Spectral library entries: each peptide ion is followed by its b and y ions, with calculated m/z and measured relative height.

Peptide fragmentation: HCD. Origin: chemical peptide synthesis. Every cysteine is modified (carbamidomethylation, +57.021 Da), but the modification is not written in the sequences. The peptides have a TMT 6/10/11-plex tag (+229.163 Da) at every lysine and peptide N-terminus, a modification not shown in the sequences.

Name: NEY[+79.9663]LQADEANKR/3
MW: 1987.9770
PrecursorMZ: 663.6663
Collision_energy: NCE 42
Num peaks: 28
175.12 36 y1
266.69 8 y2(2+)
323.71 5 y3(2+)
344.21 30 b1
359.23 43 y4(2+)
423.75 100 y5(2+)
473.26 56 b2
481.27 10 y6(2+)
516.79 9 y7(2+)
532.38 3 y2
580.81 6 y8(2+)
637.36 75 y9(2+)
646.42 2 y3
716.29 45 b3
717.46 6 y4
758.87 2 y10(2+)
823.39 3 y11(2+)
829.37 19 b4
907.94 9 b11(2+)
957.43 11 b5
961.53 7 y6
1028.47 6 b6
1032.56 10 y7
1143.49 11 b7
1160.62 6 y8
1272.53 2 b8
1273.71 3 y9
1457.61 1 b10

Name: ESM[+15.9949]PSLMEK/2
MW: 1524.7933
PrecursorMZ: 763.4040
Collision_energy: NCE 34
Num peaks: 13
359.21 78 b1
376.28 93 y1
446.24 77 b2
467.27 4 y6(2+)
505.32 40 y2
593.28 34 b3
636.36 47 y3
749.44 26 y4
836.47 15 y5
933.53 100 y6
1021.49 5 b7
1150.53 8 b8
1167.60 7 y8

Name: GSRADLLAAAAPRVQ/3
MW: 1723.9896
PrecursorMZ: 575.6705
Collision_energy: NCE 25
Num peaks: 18
147.08 4 y1
246.14 3 y2
265.67 4 b3(2+)
287.19 1 b1
358.70 100 b5(2+)
415.24 10 b6(2+)
471.78 14 b7(2+)
499.30 14 y4
507.30 17 b8(2+)
542.82 17 b9(2+)
570.34 61 y5
578.34 13 b10(2+)
613.86 19 b11(2+)
641.37 10 y6
712.41 9 y7
783.45 8 y8
896.53 3 y9
1009.62 15 y10